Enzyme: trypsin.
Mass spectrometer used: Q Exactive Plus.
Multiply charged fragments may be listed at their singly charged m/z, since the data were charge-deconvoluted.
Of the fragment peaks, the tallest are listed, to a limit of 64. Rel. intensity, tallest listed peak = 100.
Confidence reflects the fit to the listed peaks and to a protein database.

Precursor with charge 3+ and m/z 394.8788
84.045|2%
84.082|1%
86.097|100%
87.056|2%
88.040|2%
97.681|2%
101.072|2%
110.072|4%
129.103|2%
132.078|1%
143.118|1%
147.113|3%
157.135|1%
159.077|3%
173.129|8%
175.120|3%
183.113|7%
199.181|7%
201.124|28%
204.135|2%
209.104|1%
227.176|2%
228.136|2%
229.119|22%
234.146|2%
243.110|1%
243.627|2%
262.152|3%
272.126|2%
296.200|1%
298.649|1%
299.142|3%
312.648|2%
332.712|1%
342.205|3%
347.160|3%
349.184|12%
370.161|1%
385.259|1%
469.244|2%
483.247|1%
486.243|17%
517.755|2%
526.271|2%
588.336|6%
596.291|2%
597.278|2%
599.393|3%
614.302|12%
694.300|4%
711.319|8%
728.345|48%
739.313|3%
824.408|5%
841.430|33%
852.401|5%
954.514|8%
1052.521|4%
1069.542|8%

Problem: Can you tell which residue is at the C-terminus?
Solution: R (arginine).

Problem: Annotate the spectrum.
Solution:
175.12 y1 +R
262.15 y2 +S
349.18 y3 +S
486.24 y4 +H
243.63 y4++
614.30 y5 +Q
728.35 y6 +N
841.43 y7 +L
954.51 y8 +L
1069.54 y9 +D
229.12 b2 +ID
342.21 b3 +L
596.29 y5-H2O
597.28 y5-NH3
298.65 y5-H2O++
299.14 y5-NH3++
711.32 y6-NH3
824.41 y7-NH3
469.24 y8-NH3++
1052.52 y9-NH3
526.27 y9-H2O++
201.12 a2
199.18 int LL-CO
227.18 int LL
228.14 int LN
243.11 int NQ
84.05 imm. Q-NH3
86.10 imm. L/I
87.06 imm. N
88.04 imm. D
101.07 imm. Q
110.07 imm. H

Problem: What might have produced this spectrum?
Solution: IDLLNQHSSR [0.99]